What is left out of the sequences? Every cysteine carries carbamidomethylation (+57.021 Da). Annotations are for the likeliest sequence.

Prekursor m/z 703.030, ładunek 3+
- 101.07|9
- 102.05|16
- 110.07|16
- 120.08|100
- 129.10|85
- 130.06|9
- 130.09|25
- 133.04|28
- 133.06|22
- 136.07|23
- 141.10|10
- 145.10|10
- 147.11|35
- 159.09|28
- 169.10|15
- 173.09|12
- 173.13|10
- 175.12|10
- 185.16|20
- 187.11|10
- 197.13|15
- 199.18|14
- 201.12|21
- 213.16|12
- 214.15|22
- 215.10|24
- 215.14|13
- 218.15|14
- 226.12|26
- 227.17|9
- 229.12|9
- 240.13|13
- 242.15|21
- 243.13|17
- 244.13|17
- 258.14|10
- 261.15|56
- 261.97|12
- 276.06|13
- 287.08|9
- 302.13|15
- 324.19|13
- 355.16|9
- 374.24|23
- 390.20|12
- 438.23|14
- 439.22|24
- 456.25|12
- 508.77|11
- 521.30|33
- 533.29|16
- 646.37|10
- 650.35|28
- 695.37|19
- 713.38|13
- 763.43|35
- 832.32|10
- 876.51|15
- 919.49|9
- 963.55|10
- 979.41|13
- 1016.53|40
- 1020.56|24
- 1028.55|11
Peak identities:
  101.07 a1
  102.05 immonium E
  120.08 immonium F
  129.10 y1-H2O
  130.09 y1-NH3
  133.04 immonium C(cam)
  147.11 y1
  169.10 int SV-H2O
  173.13 int SL-CO
  185.16 int LV-CO
  187.11 int SV
  199.18 int LL-CO
  201.12 int SL
  213.16 int LV
  214.15 a2
  215.10 int VD
  227.17 int LL
  229.12 int DL
  240.13 int LGS-H2O
  242.15 b2
  244.13 y2-NH3
  258.14 int LGS
  261.15 y2
  276.06 int DC
  302.13 int SVD
  324.19 b3-NH3
  374.24 y3
  390.20 int LEF
  438.23 b4-H2O
  439.22 b4-NH3
  456.25 b4
  521.30 y4
  650.35 y5
  695.37 b7-H2O
  713.38 b7
  763.43 y6
  876.51 y7
  963.55 y8
  1020.56 y9
Rank 1: QLVDLGSVDCGSLLEFLNK
Confidence in the match: 99%
Modified residues: only the fixed ones
Share of listed intensity explained: 70%
Source protein: Myb-like domain-containing protein (TRIADDRAFT_51630, B3RK55)
Protein positions: 167-185
Precursor neutral mass: 2106.068 Da

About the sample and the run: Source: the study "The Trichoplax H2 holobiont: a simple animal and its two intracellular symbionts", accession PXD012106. The sample derives from Trichoplax sp. H2. Protease: trypsin. Instrument = Q Exactive; fragmentation = HCD.